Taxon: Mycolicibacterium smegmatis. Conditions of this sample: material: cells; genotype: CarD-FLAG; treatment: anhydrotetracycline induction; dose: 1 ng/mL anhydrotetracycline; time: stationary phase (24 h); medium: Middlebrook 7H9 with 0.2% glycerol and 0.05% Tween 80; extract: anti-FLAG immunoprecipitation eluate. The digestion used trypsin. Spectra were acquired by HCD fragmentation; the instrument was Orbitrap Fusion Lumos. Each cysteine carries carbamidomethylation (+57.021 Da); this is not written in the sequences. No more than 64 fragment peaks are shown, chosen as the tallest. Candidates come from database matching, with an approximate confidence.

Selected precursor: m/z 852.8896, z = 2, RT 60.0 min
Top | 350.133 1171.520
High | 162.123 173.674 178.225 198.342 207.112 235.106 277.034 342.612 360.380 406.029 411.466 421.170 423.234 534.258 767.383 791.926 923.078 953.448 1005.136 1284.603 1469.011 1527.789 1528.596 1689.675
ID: YADALSMADNVMTFR (firm)
Calculated mass: 1703.7647 Da
Precursor mass error: -0.0 ppm
Bond coverage: 7 of 14
Protein: Glutamine synthetase (glnA, A0R083)
Location: 201-215
Species: Mycolicibacterium smegmatis
Labelled peaks:
m/z 207.112: a2
m/z 235.106: b2
m/z 350.133: b3
m/z 421.170: b4
m/z 423.234: y3
m/z 534.258: b5
m/z 767.383: y6
m/z 953.448: y8
m/z 1171.520: y10
m/z 1284.603: y11